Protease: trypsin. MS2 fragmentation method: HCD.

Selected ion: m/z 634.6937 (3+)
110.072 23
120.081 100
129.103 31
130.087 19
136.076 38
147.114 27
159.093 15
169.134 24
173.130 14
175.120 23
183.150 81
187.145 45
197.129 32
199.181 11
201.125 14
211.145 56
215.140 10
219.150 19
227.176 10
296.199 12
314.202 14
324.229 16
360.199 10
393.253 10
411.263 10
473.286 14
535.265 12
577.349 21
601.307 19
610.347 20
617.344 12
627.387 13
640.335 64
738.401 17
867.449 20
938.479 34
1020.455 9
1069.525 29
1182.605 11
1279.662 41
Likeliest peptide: VP(ox)ILALPLMAEQHLNAR
Estimated confidence: confident
Modified residues: oxidation on P2
Elemental formula: C85H144N24O23S
Backbone bonds with an ion: 10 of 16
Measured neutral mass: 1901.059 Da
Residues whose order the peaks leave open: V1-L6, N15-A16
Ions assigned:
110.072 23 H immonium
120.081 100 ?
129.103 31 ?
130.087 19 ?
136.076 38 ?
147.114 27 ?
159.093 15 ?
169.134 24 ?
173.130 14 ?
175.120 23 y1
183.150 81 ?
187.145 45 ?
197.129 32 ?
199.181 11 ?
201.125 14 ?
211.145 56 ?
215.140 10 ?
219.150 19 ?
227.176 10 ?
296.199 12 ?
314.202 14 ?
324.229 16 int(LPL)
360.199 10 y3
393.253 10 ?
411.263 10 int(P(ox)ILA)
473.286 14 y4
535.265 12 y9^2+
577.349 21 ?
601.307 19 ?
610.347 20 y5
617.344 12 ?
627.387 13 ?
640.335 64 y11^2+
738.401 17 y6
867.449 20 y7
938.479 34 y8
1020.455 9 ?
1069.525 29 y9
1182.605 11 y10
1279.662 41 y11